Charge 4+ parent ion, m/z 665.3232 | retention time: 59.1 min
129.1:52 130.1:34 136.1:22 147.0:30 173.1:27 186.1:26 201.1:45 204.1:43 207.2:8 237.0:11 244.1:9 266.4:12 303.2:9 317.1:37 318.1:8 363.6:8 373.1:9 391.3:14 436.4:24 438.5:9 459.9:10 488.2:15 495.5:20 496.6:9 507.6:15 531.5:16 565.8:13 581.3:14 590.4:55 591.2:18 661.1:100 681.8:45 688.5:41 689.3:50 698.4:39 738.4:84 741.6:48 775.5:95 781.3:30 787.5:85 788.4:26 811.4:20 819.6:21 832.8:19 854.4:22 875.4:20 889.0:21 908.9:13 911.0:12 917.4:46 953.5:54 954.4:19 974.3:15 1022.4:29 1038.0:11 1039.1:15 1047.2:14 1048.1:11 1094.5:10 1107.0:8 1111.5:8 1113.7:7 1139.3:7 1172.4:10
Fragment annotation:
- 147.0: y1+
- 204.1: y2+
- 317.1: y3+
- 781.3: y7+
- 391.3: y7++
- 436.4: y11+++
- 507.6: y13+++
- 1047.2: y18++
- 698.4: y18+++
- 1111.5: y19++
- 741.6: y19+++
- 201.1: b2+
- 832.8: b14++
- 1113.7: b19++
- 129.1: y1-H2O+
- 186.1: y2-H2O+
- 1038.0: y18-H2O++
- 661.1: prec-H2O++++
Sequence: EAVHEAWAEDVDRRVNFAMDIGK, probability 99%
Calculated monoisotopic mass: 2657.2656 Da | Cleavages seen: 11 of 22 | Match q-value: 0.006 | Protein match: Pyruvate kinase (pkm.L, Q7ZY25) | Taxon: Xenopus laevis | Measured neutral mass: 2657.264 Da | Residues the ladder does not order: E1-A2, V3-H4, A6-D10, V11-D12, V15-N16, F17-M19

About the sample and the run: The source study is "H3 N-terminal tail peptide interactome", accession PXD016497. In terms of species, the sample is from Xenopus laevis. The sample: material: egg extract; extract: biotinylated H3.3 N-terminal tail peptide pull-down, streptavidin beads. Digestion enzyme: trypsin. Mass spectrometer: Orbitrap Fusion. Fragmentation method: HCD. Low-resolution MS/MS; allow 0.5 m/z on fragment masses.